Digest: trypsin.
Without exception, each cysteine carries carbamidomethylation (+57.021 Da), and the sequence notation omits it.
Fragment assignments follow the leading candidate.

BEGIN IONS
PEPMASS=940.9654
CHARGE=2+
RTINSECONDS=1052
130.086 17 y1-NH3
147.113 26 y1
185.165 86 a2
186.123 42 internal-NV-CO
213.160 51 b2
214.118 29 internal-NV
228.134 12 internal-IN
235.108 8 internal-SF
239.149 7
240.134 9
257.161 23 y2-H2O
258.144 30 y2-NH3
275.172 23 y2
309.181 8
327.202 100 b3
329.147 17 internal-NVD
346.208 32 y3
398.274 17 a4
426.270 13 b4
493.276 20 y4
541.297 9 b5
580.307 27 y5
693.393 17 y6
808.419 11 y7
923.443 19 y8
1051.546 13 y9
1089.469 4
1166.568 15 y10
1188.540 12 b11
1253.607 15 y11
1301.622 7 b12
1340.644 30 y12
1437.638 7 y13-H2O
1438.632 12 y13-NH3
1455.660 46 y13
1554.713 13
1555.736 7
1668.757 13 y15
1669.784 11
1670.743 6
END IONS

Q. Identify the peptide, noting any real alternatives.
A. VINVDSSDKDDLSFAQK (prob. 99%)

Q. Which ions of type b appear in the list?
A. b2, b3, b4, b5, b11 and b12.

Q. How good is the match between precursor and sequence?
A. m/z calculated: 940.9654. Resulting error: 0.0 ppm.

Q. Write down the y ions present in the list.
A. y1, y2, y3, y4, y5, y6, y7, y8, y9, y10, y11, y12, y13 and y15.

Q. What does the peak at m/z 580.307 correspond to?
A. m/z 580.307 is identified as y5, representing the last 5 residues (SFAQK), charge 1+.